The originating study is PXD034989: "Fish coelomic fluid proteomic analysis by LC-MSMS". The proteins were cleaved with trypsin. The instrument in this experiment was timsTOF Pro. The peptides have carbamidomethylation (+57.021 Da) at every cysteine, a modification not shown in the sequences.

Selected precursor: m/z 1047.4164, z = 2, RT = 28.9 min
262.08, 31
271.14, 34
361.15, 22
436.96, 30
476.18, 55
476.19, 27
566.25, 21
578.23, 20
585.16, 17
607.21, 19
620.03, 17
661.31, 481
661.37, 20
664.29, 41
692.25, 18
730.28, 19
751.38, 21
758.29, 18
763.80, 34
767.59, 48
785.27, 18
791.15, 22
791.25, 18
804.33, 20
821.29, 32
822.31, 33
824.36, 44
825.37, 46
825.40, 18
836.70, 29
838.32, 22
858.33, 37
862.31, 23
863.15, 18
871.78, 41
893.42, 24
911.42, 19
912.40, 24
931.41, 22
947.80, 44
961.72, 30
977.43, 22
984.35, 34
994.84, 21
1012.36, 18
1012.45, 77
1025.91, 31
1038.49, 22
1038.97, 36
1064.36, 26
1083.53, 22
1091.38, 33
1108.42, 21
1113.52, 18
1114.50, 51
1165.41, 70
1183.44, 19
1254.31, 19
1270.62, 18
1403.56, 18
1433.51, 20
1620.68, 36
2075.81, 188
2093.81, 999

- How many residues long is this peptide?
  It contains 17 residues.

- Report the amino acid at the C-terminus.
  Arginine, written R.

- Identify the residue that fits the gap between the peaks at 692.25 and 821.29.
  Delta = 129.04; match: glutamate (E) (residue mass 129.04).

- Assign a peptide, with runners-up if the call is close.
  * TCVDTDECTTSYPCTQR | firm, 99%

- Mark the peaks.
  2093.81 → p+
661.31 → y5+
1012.45 → y8+
1165.41 → b10-H2O+
476.18 → b4+
825.37 → y6+ isotope
824.36 → y6+
858.33 → y14-H2O++
821.29 → b7+
262.08 → b2+
1064.36 → b9-H2O+
361.15 → b3+
1433.51 → b12+
911.42 → y7+
1183.44 → b10+
692.25 → b6+
1113.52 → y9+

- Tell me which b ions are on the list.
  b2, b3, b4, b6, b7, b10 and b12.